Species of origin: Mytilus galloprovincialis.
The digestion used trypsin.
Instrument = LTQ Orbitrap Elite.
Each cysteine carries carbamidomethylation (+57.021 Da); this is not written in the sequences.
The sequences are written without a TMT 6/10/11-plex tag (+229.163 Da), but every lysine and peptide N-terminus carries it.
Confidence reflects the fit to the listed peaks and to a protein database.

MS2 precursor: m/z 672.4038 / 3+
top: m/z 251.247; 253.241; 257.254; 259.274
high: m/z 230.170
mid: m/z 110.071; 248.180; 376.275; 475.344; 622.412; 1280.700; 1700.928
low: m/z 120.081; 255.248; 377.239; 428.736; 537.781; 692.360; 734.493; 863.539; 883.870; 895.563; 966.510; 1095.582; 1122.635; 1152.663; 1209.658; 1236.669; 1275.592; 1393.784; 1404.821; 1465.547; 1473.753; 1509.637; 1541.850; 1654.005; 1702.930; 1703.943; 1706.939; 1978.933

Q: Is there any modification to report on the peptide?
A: No, none.

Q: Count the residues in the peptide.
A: A total of 11 residues.

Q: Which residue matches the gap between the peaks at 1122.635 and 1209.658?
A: Subtraction gives 87.023, which matches the residue mass of serine (S) (87.032).

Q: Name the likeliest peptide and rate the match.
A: FKEMQSALFVK
Posterior probability: 0.99

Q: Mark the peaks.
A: imm F at 120.081, cleaved tag at 230.170, y1 at 376.275, b1 at 377.239, y2 at 475.344, y3 at 622.412, b2 at 734.493, b3 at 863.539, b5 at 1122.635, y8 at 1152.663, b6 at 1209.658, b7 at 1280.700, b8 at 1393.784

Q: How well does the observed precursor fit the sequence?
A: Calculated m/z 672.4037 implies an error of +0.1 ppm.